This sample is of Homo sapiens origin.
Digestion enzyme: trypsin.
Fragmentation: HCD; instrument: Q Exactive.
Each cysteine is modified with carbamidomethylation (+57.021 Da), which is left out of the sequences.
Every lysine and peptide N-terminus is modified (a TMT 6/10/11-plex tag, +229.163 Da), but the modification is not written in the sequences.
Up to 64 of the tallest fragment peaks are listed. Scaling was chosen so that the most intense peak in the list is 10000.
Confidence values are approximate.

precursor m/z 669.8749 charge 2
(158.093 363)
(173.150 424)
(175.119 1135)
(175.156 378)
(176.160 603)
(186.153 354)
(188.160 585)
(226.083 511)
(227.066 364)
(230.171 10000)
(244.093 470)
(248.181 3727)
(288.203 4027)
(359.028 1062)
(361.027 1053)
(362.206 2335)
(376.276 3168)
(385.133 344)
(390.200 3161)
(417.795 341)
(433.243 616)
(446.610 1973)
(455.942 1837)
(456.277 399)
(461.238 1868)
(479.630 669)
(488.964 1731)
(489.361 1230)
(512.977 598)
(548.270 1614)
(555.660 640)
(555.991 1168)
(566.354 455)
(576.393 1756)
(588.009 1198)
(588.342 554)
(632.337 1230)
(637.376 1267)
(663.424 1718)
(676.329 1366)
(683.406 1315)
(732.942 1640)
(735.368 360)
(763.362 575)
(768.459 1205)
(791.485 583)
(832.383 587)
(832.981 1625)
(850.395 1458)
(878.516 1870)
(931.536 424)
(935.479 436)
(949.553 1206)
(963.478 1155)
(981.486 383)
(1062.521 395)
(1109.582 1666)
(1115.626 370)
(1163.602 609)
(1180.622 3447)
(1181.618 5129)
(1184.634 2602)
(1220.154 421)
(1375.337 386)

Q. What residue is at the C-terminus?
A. Lysine (K).

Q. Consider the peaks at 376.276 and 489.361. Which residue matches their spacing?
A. Observed 113.085, residue mass 113.084, matched to leucine or isoleucine (L/I).

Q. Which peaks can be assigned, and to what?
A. 376.28 y1; 489.36 y2; 576.39 y3; 663.42 y4; 791.49 y5; 878.52 y6; 949.55 y7; 390.20 b1; 461.24 b2; 548.27 b3; 676.33 b4; 763.36 b5; 850.40 b6; 963.48 b7; 931.54 y7-H2O; 832.38 b6-H2O; 362.21 a1; 433.24 a2; 735.37 a5; 935.48 a7; 230.17 whole tag

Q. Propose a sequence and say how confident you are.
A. CASQSSLK
How sure: 99%

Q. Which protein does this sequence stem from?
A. Regulator of nonsense transcripts 1 (UPF1, Q92900), residues 213 to 220.